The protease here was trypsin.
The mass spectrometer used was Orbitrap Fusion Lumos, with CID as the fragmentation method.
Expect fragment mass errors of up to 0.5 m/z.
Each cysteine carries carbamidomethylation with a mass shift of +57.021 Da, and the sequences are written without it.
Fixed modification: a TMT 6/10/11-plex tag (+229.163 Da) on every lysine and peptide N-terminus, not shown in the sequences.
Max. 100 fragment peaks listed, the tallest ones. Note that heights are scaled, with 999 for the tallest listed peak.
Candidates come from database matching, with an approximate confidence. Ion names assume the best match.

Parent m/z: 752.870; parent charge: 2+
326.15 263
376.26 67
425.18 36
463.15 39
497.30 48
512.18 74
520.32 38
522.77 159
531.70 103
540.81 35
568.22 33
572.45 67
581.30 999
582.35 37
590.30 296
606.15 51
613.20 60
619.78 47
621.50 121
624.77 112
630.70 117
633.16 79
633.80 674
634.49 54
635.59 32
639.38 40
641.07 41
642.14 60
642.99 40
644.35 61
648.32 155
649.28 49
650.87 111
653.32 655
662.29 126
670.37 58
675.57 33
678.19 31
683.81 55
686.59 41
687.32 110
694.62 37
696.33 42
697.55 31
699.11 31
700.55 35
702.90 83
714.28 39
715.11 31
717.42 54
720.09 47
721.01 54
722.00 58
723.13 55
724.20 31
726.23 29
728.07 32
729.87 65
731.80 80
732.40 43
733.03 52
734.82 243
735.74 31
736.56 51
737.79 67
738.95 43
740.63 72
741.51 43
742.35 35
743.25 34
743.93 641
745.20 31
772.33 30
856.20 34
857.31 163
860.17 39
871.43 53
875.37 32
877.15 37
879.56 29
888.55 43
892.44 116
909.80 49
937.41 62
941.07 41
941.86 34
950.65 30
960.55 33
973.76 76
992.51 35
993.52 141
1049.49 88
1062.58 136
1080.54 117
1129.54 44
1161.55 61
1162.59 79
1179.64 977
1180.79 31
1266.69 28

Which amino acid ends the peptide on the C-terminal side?
That is tyrosine (Y).

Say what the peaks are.
y3 +SGY	326.15
y4 +V	425.18
y5 +S	512.18
y6 +T	613.20
y8 +DE	857.31
b4	648.32
b6 +DE	892.44
b7 +T	993.52
b8 +S	1080.54
b9 +V	1179.64
b10 +S	1266.69
b8-H2O	1062.58
b9-H2O	1161.55
p-H2O 2+	743.93
b4 13C	649.28
b9 13C	1180.79

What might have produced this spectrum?
1. TFAVDETSVSGY (confident)

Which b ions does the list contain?
b4, b6, b7, b8, b9 and b10.

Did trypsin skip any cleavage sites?
The peptide contains none.

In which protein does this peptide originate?
Regulator of nonsense transcripts 1 (Upf1, A0A0U1RS25), residues 435 to 446.